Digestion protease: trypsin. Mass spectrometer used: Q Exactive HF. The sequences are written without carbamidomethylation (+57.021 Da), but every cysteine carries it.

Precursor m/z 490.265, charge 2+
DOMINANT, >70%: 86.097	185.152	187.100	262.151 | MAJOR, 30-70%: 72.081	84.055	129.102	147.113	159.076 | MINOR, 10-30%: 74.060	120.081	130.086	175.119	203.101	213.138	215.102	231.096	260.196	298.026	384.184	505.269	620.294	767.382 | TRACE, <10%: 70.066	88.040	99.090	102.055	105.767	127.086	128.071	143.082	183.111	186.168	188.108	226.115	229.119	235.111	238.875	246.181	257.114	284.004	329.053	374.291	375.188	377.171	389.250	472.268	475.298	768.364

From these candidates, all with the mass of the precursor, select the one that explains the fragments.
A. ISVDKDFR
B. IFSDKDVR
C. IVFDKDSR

Which one? C, IVFDKDSR. Count of matched b and y ions: 1 for A, 1 for B and 7 for C.

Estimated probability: 99%
Peak identities: 72.08: immonium V | 86.10: immonium L/I | 88.04: immonium D | 120.08: immonium F | 175.12: y1+ | 262.15: y2+ | 375.19: y6-H2O++ | 377.17: y3+ | 384.18: y6++ | 505.27: y4+ | 620.29: y5+ | 767.38: y6+